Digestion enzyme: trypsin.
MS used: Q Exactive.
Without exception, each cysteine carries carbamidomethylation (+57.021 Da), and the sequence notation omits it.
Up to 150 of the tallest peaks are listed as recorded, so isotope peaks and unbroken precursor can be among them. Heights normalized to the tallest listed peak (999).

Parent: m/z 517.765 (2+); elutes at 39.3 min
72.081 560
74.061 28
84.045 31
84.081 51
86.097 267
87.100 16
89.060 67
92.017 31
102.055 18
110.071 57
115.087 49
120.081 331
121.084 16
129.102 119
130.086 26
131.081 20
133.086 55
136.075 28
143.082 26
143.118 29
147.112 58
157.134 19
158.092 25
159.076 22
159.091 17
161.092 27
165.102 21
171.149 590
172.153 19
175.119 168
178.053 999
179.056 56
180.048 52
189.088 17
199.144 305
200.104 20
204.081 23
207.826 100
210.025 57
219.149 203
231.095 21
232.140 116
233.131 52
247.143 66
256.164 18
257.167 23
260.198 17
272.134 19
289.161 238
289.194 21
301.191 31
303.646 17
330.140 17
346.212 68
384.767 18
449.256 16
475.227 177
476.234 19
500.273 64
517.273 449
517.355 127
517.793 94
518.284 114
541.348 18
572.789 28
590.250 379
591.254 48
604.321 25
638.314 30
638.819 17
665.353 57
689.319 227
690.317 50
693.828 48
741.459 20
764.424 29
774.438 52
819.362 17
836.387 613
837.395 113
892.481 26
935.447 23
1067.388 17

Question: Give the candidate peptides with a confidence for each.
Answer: VVFVDADNR [0.99]

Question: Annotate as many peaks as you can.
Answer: 175.119 y1; 289.161 y2; 475.227 y4; 590.250 y5; 689.319 y6; 836.387 y7; 935.447 y8; 199.144 b2; 346.212 b3; 158.092 y1-NH3; 272.134 y2-NH3; 819.362 y7-NH3; 171.149 a2; 219.149 int(VF-CO); 247.143 int(VF); 72.081 immonium V; 120.081 immonium F; 121.084 immonium F 13C; 172.153 a2 13C; 476.234 y4 13C; 591.254 y5 13C; 690.317 y6 13C; 837.395 y7 13C

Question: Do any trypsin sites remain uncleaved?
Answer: Zero missed sites.